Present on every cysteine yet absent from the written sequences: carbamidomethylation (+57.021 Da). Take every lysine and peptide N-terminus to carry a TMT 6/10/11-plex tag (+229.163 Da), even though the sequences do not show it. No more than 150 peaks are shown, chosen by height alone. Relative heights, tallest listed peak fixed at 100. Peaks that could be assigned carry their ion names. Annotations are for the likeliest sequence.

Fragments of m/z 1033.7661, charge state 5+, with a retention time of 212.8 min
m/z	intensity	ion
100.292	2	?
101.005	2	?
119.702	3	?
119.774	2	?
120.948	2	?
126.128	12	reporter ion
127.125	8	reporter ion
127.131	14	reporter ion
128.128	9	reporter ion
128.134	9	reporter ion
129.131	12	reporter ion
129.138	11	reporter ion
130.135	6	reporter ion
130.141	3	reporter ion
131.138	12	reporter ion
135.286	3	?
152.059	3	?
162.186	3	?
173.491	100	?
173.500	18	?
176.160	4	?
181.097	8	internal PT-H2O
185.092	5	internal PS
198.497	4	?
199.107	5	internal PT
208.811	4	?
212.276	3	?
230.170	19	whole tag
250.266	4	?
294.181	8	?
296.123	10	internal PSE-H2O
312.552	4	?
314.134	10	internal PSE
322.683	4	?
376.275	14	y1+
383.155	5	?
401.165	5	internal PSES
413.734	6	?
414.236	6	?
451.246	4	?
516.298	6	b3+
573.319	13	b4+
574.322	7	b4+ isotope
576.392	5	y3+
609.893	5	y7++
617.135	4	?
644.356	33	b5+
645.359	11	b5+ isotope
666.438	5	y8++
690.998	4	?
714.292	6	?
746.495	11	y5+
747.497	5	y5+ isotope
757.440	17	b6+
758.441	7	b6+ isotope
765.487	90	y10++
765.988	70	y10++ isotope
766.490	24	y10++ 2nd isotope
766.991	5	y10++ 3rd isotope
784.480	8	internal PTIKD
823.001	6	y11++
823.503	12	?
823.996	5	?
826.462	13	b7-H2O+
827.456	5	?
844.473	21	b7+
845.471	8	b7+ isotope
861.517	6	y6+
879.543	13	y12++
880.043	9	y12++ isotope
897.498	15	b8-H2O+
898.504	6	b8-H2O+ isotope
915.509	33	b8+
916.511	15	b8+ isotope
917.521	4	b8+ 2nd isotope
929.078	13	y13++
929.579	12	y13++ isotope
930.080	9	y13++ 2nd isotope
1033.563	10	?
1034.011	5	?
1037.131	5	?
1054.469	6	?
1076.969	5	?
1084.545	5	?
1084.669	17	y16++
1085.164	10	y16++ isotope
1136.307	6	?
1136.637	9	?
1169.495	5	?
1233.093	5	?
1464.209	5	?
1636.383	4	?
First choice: NTAGAISAPSESTETIICKDEYEAPTIVLDPTIKDGLTVK
Assignment confidence: 90%
Lower-ranked matches: nothing close
Formula: C216[13C]16H383N49[15N]4O75S
Monoisotopic mass: 5163.7924 Da
Error: +0.3 ppm
Intensity explained: 70%
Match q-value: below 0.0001

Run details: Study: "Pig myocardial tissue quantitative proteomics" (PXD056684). Sample from Sus scrofa domesticus. Sample conditions: strain: Large White; material: myocardial tissue. Proteins were subjected to digestion with trypsin. Acquired on Orbitrap Fusion with HCD.